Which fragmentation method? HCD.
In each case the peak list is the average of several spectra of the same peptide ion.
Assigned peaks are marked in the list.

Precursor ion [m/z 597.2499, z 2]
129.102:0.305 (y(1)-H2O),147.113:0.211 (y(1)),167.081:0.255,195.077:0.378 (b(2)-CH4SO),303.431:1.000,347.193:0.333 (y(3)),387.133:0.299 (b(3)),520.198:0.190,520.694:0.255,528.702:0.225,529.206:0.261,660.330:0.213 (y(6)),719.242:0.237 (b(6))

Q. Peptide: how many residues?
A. Its length is 10 residues.

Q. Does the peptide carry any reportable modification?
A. Yes, it has cyclisation to pyroglutamate on Q1, oxidation on M2 and oxidation on M4.

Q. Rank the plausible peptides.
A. Q[Gln->pyro-Glu]M[Oxidation]QM[Oxidation]NAQAEK
Reliability: confident, 99%
Could also be: none close

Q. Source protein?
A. Outer membrane protein assembly factor BamD (bamD, P0AC02), residues 224 to 233.